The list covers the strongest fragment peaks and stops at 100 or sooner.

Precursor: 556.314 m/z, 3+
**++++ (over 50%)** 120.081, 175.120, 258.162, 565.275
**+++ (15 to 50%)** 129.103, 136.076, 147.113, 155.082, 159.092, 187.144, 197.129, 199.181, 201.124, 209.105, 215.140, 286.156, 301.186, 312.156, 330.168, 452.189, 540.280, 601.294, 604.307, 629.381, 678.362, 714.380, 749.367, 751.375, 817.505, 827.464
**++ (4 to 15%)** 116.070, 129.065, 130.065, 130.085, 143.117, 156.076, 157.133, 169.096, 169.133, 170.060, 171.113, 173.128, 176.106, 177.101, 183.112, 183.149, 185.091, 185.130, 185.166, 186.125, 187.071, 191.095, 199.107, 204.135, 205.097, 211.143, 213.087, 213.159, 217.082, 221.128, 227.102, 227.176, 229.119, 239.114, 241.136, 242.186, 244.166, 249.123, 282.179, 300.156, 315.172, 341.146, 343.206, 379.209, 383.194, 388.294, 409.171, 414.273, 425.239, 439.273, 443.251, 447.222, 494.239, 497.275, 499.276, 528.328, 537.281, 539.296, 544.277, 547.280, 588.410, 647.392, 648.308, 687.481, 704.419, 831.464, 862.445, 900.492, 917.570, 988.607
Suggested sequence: LPVHTVLGVFGANASGK - 0.99
Chemical formula: C76H123N21O21 | Share of listed intensity explained: 19% | Bonds covered: 8 of 16 | Observed mass: 1665.920 Da
Fragment assignments:
  120.081 Imm-F
  129.103 y1-H2O
  130.085 y1-NH3
  147.113 y1
  183.149 a2
  186.125 y2-H2O
  204.135 y2
  211.143 b2
  547.280 y6
  604.307 y7
  629.381 b6-H2O
  647.392 b6
  751.375 y8
  817.505 b8

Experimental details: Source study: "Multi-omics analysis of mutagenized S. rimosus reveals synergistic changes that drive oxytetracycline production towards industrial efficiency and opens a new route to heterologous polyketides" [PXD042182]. The sample under study is from Streptomyces rimosus subsp. rimosus. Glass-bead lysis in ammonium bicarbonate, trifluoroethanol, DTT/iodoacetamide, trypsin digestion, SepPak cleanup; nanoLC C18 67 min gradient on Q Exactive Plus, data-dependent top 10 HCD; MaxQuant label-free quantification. Sample details: material: cells. Proteolysis: trypsin. Fragment m/z values are singly charged equivalents where a charge could be assigned, and as recorded otherwise.